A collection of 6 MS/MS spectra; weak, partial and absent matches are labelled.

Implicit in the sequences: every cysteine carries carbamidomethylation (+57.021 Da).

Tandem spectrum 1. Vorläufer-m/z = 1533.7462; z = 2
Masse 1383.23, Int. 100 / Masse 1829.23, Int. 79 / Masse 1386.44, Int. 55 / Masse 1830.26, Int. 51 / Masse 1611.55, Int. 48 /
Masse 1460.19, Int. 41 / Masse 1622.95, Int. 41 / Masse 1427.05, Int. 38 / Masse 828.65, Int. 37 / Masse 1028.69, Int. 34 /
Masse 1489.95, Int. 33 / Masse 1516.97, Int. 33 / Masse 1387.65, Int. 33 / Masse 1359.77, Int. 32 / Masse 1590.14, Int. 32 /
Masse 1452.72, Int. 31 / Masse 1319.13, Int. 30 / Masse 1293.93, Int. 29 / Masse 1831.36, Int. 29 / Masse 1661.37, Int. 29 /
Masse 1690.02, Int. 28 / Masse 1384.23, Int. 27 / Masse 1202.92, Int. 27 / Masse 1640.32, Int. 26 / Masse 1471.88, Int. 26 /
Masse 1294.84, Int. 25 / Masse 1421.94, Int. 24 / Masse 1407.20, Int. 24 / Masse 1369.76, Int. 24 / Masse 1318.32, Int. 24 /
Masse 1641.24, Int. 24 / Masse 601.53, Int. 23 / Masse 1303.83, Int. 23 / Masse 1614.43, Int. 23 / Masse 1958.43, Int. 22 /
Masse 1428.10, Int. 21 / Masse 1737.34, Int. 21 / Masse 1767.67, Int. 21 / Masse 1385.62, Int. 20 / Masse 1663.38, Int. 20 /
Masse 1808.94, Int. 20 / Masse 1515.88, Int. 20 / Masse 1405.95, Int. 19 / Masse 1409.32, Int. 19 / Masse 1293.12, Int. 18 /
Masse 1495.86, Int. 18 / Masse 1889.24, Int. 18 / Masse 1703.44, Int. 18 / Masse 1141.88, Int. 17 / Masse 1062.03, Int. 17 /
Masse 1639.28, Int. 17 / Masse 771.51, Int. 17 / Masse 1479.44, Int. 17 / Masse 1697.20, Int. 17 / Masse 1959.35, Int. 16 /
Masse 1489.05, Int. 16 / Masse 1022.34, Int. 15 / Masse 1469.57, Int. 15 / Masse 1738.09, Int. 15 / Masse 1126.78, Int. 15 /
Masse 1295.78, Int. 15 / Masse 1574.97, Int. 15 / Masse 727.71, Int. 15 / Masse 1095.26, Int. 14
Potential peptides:
- DSVPMSFGGTEEPAAYGEVISIGGLGPSVNK via the M+1 peak	0.65
- anything else	0.35
Interpreted peaks: 1829.23 [y19] | 1830.26 [y19 13C] | 1427.05 [y15] | 828.65 [y9] | 1028.69 [y11] | 1590.14 [y16] | 1369.76 [y14] | 601.53 [y6] | 1958.43 [y20] | 1428.10 [y15 13C] | 1405.95 [b14] | 1141.88 [y12] | 771.51 [y8] | 1959.35 [y20 13C]

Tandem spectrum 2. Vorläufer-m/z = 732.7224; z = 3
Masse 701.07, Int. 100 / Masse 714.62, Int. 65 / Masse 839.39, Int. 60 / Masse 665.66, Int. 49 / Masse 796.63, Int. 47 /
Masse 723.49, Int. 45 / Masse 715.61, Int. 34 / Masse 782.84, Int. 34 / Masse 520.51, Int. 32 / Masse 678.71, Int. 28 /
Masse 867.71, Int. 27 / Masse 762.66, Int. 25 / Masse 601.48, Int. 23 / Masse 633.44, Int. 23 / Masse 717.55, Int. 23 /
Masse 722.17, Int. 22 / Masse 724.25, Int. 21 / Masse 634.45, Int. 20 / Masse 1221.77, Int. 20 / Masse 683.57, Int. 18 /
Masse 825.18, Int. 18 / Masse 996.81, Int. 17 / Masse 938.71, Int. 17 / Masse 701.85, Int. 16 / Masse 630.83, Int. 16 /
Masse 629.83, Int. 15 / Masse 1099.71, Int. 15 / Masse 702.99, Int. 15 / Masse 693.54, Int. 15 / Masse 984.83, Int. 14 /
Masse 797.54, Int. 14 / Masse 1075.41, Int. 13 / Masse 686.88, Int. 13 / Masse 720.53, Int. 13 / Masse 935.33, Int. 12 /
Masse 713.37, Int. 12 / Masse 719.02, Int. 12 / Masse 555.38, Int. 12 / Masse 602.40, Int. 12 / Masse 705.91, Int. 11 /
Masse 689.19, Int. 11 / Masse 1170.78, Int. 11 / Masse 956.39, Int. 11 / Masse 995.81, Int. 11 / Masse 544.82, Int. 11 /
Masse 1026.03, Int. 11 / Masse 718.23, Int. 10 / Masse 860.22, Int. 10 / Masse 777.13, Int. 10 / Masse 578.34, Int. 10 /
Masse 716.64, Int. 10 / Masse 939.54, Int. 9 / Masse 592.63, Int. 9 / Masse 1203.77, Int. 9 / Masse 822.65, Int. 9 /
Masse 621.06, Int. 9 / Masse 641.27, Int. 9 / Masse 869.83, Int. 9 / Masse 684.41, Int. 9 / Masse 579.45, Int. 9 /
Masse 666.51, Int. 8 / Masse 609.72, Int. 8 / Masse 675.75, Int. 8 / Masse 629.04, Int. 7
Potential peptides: no confident match

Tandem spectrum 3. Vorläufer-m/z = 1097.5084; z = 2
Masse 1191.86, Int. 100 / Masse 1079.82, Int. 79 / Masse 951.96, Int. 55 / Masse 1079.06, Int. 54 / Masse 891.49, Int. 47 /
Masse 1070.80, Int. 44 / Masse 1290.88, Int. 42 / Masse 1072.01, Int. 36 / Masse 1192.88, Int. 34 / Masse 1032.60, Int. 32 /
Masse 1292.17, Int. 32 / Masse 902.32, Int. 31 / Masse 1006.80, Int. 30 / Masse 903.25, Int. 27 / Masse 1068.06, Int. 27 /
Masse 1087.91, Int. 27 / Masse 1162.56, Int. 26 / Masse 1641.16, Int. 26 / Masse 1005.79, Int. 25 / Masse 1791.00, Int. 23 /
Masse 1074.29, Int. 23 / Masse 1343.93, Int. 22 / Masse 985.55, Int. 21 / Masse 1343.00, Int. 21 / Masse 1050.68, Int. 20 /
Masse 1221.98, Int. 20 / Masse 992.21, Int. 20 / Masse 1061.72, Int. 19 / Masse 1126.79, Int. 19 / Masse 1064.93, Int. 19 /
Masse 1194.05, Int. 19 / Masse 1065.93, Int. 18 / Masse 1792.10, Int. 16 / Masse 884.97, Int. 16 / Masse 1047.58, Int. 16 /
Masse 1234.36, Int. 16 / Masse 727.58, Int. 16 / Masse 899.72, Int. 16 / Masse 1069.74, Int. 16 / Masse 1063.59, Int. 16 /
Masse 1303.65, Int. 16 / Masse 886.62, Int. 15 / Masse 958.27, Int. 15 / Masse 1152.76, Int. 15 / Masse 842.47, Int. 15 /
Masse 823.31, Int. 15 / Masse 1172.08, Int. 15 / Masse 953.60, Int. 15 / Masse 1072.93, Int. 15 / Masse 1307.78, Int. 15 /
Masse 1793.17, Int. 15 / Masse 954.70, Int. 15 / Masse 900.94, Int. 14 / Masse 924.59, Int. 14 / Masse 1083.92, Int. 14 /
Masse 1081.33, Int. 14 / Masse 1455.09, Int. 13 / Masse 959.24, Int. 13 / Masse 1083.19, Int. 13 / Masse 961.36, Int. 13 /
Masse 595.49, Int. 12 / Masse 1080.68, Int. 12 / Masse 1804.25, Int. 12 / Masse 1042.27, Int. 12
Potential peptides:
- QYVYGEYVWYDNTHTVR via the M+1 peak	0.60
- anything else	0.40
Interpreted peaks: 1191.86 [y9] | 1290.88 [y10] | 1192.88 [y9 13C] | 902.32 [y14^2+] | 1005.79 [y8] | 727.58 [y6] | 886.62 [b7-17] | 842.47 [y7] | 595.49 [y5-18]

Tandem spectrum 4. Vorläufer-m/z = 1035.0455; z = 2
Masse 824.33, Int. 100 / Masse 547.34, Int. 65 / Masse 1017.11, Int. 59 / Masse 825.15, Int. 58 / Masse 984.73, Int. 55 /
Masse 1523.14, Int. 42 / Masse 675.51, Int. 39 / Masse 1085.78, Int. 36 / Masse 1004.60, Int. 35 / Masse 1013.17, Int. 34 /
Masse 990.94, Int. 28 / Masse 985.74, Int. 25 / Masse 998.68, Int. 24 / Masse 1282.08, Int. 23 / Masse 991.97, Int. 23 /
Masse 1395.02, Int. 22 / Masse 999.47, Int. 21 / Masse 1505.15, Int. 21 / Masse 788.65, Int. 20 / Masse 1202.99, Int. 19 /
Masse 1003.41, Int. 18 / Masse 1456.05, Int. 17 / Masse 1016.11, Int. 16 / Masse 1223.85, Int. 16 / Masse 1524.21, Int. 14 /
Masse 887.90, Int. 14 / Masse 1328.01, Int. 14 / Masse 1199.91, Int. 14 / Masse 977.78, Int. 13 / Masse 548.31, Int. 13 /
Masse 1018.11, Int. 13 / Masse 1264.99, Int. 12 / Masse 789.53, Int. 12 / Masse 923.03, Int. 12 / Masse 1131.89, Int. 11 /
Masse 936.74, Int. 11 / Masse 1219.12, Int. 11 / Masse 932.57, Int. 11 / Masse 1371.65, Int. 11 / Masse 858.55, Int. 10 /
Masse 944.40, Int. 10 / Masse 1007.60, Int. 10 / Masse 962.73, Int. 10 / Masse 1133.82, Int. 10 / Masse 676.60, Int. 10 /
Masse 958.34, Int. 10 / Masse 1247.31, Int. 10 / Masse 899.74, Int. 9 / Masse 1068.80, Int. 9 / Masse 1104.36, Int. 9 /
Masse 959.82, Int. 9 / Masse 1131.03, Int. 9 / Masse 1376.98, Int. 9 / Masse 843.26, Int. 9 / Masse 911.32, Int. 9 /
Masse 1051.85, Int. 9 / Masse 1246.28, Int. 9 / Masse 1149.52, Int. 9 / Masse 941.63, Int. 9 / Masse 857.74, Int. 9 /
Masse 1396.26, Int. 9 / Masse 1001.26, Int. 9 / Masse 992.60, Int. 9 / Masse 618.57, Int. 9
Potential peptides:
- GISTAALQQNTPVLGAPGW[+31.9898]R	0.85
- anything else	0.15
Precursor mass error: +3.0 ppm
Interpreted peaks: 547.34 [y4] | 984.73 [y9 or b10] | 1523.14 [b16] | 675.51 [y6] | 1085.78 [y10] | 1395.02 [b14] | 788.65 [y7] | 1456.05 [y13] | 1524.21 [b16 13C] | 1328.01 [y12] | 1199.91 [y11] | 548.31 [y4 13C] | 789.53 [y7 13C] | 676.60 [y6 13C] | 1068.80 [b11-17 or y10-17] | 1376.98 [b14-18] | 618.57 [y5]

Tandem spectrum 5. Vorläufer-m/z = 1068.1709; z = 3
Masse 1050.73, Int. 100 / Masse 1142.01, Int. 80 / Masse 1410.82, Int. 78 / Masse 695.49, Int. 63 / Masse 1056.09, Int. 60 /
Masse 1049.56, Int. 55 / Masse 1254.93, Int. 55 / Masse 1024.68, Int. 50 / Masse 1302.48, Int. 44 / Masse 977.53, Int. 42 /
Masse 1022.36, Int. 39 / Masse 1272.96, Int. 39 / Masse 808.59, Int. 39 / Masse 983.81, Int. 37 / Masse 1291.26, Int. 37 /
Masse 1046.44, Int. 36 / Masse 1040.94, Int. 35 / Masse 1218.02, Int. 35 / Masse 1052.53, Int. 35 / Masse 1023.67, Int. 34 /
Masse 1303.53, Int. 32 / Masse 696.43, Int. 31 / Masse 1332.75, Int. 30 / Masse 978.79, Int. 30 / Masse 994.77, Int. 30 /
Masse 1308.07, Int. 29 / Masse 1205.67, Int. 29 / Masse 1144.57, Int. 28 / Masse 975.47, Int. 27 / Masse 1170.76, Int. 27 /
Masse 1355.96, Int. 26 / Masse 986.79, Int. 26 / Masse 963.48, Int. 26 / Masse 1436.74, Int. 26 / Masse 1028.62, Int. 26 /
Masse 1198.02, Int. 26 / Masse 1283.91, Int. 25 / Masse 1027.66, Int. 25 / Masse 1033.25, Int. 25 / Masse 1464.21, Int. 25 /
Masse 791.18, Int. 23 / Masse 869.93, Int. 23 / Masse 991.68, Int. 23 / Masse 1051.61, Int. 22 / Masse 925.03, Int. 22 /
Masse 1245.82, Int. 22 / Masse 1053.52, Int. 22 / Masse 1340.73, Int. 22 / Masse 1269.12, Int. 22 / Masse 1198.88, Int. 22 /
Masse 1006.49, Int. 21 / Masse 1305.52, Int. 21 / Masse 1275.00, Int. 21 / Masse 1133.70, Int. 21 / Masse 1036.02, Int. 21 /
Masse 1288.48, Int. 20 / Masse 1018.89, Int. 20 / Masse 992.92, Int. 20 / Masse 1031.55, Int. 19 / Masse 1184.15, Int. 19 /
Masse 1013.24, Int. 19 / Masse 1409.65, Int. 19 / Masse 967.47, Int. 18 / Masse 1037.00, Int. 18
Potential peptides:
- NTVLSGSTFQGANLEN[+0.9840]ADFENALIGYNDAR	0.25
- NTVLSGSTFQGANLENADFEN[+0.9840]ALIGYNDAR	0.20
- NTVLSGSTFQGAN[+0.9840]LENADFENALIGYNDAR	0.05
- anything else	0.50
The site of the modification is ambiguous.
Interpreted peaks, assuming the first: 1142.01 [b22^2+] | 695.49 [y6] | 1056.09 [y19^2+] | 1254.93 [b24^2+] | 1272.96 [y23^2+] | 808.59 [y7] | 696.43 [y6 13C] | 975.47 [y9-17 or b19-18^2+] | 963.48 [y17^2+] | 1198.02 [b23^2+] | 1245.82 [b24-18^2+]

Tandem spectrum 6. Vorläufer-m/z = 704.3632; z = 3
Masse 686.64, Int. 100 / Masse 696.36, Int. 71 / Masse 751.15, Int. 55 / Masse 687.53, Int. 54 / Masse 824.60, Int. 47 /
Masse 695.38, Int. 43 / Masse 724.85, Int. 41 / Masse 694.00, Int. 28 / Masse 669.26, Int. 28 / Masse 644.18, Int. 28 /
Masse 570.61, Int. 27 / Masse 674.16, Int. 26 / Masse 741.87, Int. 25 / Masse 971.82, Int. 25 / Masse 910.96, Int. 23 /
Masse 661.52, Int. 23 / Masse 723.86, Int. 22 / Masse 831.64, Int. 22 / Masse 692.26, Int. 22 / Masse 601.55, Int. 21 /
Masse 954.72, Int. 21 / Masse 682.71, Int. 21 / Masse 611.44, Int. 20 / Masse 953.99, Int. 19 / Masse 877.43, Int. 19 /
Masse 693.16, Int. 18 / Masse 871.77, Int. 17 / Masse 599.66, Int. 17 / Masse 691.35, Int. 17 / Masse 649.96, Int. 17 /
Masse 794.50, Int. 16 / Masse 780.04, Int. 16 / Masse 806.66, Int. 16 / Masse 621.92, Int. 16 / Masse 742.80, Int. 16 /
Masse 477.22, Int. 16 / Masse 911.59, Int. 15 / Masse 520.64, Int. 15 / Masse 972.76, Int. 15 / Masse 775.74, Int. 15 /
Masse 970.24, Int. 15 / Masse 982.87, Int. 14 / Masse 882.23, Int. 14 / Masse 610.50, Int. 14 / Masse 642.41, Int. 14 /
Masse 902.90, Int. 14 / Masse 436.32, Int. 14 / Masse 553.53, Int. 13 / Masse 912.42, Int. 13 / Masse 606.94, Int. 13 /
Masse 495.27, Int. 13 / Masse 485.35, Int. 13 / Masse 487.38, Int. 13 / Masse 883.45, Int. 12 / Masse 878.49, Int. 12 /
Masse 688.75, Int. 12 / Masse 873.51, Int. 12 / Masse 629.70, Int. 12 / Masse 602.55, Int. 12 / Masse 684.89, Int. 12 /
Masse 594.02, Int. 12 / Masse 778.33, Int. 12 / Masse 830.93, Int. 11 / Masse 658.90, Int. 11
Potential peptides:
- HAEITFVNGAVFLTDFGSGK via the M+1 peak	0.80
- HAEITFVN[+0.9840]GAVFLTDFGSGK	0.10
A deamidated peptide is hard to tell from a heavier isotope of the unmodified one.
Interpreted peaks, assuming the first: 751.15 [b14^2+] | 824.60 [y8] | 953.99 [b18^2+] | 780.04 [y15^2+] | 882.23 [b16^2+] | 495.27 [y5]

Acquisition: The sample under study is from Selaginella moellendorffii. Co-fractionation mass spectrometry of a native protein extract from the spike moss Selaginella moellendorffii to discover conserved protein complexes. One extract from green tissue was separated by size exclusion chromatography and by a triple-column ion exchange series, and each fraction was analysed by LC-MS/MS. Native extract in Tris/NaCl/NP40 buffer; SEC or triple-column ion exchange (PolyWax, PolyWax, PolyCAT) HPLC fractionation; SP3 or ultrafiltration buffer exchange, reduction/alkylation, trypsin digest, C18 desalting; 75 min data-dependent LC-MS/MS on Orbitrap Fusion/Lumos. For digestion, trypsin was used. Mass spectrometer: Orbitrap Fusion Lumos. Low-resolution MS/MS; allow 0.5 m/z on fragment masses.